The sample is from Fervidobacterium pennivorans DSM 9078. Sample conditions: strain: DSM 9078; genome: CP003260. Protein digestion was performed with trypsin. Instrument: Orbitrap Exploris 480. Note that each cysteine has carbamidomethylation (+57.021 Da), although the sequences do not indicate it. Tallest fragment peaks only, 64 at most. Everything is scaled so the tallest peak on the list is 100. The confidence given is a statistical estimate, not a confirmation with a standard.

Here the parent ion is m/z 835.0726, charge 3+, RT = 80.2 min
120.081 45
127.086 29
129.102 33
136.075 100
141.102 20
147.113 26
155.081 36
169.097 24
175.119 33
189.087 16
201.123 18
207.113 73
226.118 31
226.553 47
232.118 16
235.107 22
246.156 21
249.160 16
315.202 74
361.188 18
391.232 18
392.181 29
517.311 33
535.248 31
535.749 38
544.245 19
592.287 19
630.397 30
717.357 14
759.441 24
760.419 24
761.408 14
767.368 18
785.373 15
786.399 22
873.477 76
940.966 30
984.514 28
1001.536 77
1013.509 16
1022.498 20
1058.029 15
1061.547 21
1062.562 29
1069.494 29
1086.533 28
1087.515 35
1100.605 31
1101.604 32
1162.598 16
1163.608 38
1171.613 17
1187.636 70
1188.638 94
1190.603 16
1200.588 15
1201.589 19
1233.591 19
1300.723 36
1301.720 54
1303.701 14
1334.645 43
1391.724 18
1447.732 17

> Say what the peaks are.
* 136.08 = immonium Y
* 315.20 = y3
* 207.11 = a2
* 120.08 = immonium F
* 1334.65 = y11
* 129.10 = y1-H2O
* 226.12 = internal GPA
* 940.97 = y16 2+
* 1086.53 = y9
* 147.11 = y1
* 235.11 = b2
* 1022.50 = y17 2+
* 1233.59 = y10
* 201.12 = y2-NH3
* 1447.73 = y12

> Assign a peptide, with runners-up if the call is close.
AYGPAYGTQFITFNWNNKDPAK (prob. 99%)

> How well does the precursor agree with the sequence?
Expected m/z 835.0729; deviation -0.3 ppm.